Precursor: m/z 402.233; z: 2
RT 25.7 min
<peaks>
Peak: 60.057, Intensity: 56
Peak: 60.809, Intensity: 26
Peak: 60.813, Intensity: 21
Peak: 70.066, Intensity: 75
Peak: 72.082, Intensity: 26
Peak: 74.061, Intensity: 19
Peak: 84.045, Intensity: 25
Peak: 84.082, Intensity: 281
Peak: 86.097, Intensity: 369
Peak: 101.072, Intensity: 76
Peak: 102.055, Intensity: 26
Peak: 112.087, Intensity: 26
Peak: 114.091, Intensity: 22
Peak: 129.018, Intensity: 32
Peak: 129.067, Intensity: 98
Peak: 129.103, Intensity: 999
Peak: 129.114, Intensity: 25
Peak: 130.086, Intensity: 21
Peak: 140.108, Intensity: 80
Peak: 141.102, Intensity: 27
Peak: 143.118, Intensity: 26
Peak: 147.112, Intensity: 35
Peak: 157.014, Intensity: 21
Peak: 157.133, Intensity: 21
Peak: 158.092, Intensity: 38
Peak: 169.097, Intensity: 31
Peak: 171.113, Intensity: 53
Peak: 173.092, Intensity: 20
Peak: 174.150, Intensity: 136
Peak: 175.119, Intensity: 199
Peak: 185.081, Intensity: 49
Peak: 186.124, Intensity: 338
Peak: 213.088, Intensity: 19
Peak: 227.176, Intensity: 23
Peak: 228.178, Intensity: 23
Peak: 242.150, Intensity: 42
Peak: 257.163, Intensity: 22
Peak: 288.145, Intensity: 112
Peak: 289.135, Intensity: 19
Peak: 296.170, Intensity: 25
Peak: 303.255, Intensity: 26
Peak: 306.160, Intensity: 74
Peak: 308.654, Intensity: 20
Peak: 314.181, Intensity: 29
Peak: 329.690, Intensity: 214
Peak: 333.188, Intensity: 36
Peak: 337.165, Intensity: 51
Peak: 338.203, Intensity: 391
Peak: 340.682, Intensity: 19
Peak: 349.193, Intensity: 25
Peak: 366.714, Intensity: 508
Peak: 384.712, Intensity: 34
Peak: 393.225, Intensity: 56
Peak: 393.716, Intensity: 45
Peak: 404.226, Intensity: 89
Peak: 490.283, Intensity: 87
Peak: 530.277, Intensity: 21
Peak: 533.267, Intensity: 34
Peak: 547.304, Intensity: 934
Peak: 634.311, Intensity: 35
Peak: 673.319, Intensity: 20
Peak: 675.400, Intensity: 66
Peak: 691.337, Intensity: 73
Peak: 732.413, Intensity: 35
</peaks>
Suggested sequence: AGKGK(+56.03)MR (90%)
PTMs: propionylation on K5
Chemical formula: C33H62N12O9S
Bonds covered: 6 of 6
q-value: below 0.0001
Organism: Homo sapiens
Order taken from the database: none
Fragment annotation: 175.12: y1+; 306.16: y2+; 490.28: y3+; 547.30: y4+; 675.40: y5+; 338.20: y5++; 366.71: y6++; 129.07: b2+; 257.16: b3+; 314.18: b4+; 158.09: y1-NH3+; 289.14: y2-NH3+; 530.28: y4-NH3+; 329.69: y5-NH3++; 296.17: b4-H2O+; 101.07: a2+; 393.23: p-H2O++; 393.72: p-NH3++; 186.12: internal GK; 242.15: internal GK(+56.03); 84.08: immonium K-NH3; 112.09: immonium R-NH3; 129.11: immonium R

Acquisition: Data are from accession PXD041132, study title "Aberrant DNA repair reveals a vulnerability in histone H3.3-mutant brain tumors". Sample source (organism): Homo sapiens. Conditions of this sample: strain: U2OS; material: cells (histone gel bands from total extract). The digest was prepared with trypsin. Instrument: Q Exactive HF; fragmentation: HCD.